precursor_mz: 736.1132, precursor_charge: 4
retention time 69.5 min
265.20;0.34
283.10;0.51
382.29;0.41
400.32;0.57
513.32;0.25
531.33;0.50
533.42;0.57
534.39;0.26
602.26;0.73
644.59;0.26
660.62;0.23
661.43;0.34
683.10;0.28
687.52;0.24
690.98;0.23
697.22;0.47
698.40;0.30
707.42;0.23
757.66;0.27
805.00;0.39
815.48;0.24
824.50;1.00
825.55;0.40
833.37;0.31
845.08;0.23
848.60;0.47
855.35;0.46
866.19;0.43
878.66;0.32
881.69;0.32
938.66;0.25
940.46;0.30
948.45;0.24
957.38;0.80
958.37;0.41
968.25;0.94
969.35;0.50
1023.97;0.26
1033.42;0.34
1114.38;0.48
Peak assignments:
382.29 b4-18
400.32 b4
513.32 b5-18
531.33 b5
533.42 y5
534.39 y5 iso1
602.26 b6
661.43 y6
687.52 a7
815.48 y14^2
824.50 y7
825.55 y7 iso1
866.19 y15^2
938.66 b17^2
968.25 y17^2
1114.38 y19^2
Match: GDKVMAIYEGFTVQNEANKYQLSVSK with a sodium ion in place of a proton (+21.982 Da); the site is not settled
Estimated confidence: 90%
Also possible: none
Observed mass: 2940.424 Da

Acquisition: Sample species: Ovis aries. Experimental condition: strain: Ile-de-France; material: granulosa cells from preovulatory follicles; fraction: gel band 1. Proteolytic enzyme: trypsin. Source instrument: LTQ Orbitrap Velos. Fragments were measured at unit resolution, so match them within 0.5 m/z.